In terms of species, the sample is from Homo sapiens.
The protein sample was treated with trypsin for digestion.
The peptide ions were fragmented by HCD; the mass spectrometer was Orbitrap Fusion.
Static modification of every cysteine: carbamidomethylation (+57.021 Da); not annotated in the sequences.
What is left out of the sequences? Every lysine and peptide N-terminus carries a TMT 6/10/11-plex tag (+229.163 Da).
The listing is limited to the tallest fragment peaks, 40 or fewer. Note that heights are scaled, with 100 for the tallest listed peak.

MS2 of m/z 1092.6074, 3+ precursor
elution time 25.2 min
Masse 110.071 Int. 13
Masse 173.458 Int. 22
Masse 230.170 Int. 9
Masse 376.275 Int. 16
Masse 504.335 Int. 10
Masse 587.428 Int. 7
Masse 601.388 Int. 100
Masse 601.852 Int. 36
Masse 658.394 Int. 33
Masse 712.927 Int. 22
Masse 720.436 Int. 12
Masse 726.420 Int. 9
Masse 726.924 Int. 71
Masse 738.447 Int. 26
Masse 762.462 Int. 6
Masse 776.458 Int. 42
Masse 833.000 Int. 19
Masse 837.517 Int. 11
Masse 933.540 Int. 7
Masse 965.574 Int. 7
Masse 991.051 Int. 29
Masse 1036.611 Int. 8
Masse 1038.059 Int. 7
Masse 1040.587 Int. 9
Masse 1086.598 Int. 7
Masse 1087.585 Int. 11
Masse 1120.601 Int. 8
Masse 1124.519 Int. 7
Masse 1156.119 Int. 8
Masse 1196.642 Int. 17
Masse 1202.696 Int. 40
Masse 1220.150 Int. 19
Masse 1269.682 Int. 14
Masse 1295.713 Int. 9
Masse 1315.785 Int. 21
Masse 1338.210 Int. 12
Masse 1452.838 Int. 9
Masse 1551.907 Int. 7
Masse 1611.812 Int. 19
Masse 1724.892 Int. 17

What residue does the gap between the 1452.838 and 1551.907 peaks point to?
It works out to 99.069, which fits valine (V) (residue mass 99.068).

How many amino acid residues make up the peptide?
Residues: 22.

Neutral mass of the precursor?
3274.800 Da, found by subtracting 1.00728 from the m/z and multiplying the difference by 3.

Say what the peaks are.
376.275 y1; 504.335 y2; 601.388 y3; 738.447 y4; 837.517 y5; 965.574 y6; 1036.611 y7; 1196.642 y8; 1295.713 y9; 1611.812 y12; 1724.892 y13; 587.428 b1; 1202.696 b6; 601.852 b6(2+); 1315.785 b7; 658.394 b7(2+); 1452.838 b8; 726.924 b8(2+); 1551.907 b9; 776.458 b9(2+); 833.000 b10(2+); 933.540 b12(2+); 991.051 b13(2+); 1040.587 b14(2+); 1120.601 b15(2+); 1156.119 b16(2+); 1220.150 b17(2+); 1269.682 b18(2+); 1338.210 b19(2+); 720.436 y4-H2O; 1086.598 precursor-H2O(3+); 110.071 immonium H; 230.170 cleaved tag

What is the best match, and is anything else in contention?
KLQCVDLHVISNDVCAQVHPQK
Certainty: 99%

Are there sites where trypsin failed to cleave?
The missed-cleavage count is 1, with no cut after K1.

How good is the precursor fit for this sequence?
By calculation the m/z is 1092.6035, which means an error of +3.6 ppm.

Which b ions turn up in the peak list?
b1, b6, b7, b8, b9, b10, b12, b13, b14, b15, b16, b17, b18 and b19.

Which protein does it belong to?
Prostate-specific antigen (KLK3, P07288), residues 170 to 191.